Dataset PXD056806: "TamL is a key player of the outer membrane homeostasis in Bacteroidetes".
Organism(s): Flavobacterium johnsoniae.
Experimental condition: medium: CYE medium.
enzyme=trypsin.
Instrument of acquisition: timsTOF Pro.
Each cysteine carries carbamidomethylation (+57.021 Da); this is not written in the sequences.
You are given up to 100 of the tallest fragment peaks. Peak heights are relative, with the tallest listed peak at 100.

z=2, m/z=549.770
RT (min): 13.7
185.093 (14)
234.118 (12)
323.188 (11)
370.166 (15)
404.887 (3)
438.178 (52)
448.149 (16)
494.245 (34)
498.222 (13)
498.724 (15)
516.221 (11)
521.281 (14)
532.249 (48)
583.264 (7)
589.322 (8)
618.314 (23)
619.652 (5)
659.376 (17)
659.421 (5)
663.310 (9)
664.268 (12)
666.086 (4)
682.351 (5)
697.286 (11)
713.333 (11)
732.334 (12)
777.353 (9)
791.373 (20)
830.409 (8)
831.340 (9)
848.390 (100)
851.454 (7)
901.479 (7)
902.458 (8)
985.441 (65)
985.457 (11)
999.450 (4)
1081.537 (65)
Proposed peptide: LHGQDPEFR (confidence 0.99)
Mods: none; Calculated mass: 1097.5254 Da; Bonds covered: 5 of 8; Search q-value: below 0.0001; Taxon: Flavobacterium johnsoniae; Precursor neutral mass: 1097.525 Da
What each peak is: 848.390 is y7; 985.441 is y8; 791.373 is y6; 663.310 is y5; 777.353 is b7